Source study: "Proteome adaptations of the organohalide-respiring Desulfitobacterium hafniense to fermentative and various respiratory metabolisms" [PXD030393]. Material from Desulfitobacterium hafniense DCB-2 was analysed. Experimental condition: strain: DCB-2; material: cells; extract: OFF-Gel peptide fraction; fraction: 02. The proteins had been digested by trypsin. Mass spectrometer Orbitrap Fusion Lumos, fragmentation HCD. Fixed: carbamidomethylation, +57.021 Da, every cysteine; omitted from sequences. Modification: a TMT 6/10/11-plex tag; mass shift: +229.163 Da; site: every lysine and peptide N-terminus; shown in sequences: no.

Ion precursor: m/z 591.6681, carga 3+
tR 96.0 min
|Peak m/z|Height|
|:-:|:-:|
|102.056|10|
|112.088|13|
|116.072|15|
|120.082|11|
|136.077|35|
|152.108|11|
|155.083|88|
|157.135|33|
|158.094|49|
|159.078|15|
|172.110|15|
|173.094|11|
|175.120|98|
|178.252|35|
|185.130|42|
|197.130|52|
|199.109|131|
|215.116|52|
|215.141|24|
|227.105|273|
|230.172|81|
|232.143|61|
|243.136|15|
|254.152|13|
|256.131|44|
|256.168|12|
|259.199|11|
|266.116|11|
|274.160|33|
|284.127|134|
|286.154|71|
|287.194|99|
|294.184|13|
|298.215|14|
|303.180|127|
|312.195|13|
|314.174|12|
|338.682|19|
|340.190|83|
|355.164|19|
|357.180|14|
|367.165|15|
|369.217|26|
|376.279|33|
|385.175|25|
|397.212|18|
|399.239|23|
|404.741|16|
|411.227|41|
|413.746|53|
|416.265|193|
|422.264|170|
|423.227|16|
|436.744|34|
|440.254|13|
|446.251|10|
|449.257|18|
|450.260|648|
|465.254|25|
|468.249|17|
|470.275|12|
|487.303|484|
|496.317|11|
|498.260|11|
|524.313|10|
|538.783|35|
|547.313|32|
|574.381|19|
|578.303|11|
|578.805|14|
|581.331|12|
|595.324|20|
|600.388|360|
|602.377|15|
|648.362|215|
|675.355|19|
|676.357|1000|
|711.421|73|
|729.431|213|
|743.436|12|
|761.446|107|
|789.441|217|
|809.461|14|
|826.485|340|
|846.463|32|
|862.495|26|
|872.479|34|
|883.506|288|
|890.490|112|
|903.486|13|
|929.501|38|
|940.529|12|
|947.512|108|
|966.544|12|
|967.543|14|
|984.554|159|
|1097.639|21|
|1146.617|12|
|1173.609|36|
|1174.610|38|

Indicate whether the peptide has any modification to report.
No modification to report.

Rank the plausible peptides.
1) GYPELTGPEIALAGR 99%

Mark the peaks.
- E immonium, 102.06
- R-17 immonium, 112.09
- Y immonium, 136.08
- internal GP, 155.08
- internal IA-28, 157.14
- y(1)-17, 158.09
- internal TG, 159.08
- y(1), 175.12
- internal IA, 185.13
- internal LT-18, 197.13
- internal PE-28, 199.11
- y(2)-17, 215.12
- internal LT, 215.14
- internal PE, 227.11
- intact tag, 230.17
- y(2), 232.14
- internal EL, 243.14
- internal TGP, 256.13
- internal ALA, 256.17
- a(1), 259.20
- internal GPE-18, 266.12
- internal GPE, 284.13
- y(3)-17, 286.15
- b(1), 287.19
- internal IAL, 298.22
- y(3), 303.18
- internal EIA, 314.17
- internal PEL, 340.19
- internal LTGP, 369.22
- internal TGPE, 385.18
- internal GPEI, 397.21
- y(4)-17, 399.24
- y(8)-18(2+), 404.74
- internal PEIA, 411.23
- y(8)(2+), 413.75
- y(4), 416.27
- a(2), 422.26
- b(2), 450.26
- y(5)-17, 470.28
- y(5), 487.30
- internal PELTG, 498.26
- internal PEIAL, 524.31
- b(3), 547.31
- y(6), 600.39
- a(4), 648.36
- b(4), 676.36
- y(7)-18, 711.42
- y(7), 729.43
- a(5), 761.45
- b(5), 789.44
- y(8)-17, 809.46
- y(8), 826.49
- a(6), 862.50
- b(6)-18, 872.48
- y(9), 883.51
- b(6), 890.49
- b(7)-18, 929.50
- b(7), 947.51
- y(10)-18, 966.54
- y(10)-18 iso1, 967.54
- y(10), 984.55
- y(11), 1097.64
- b(9), 1173.61
- b(9) iso1, 1174.61

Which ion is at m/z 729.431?
m/z 729.431 is y(7): the last 7 residues (EIALAGR), charge 1+.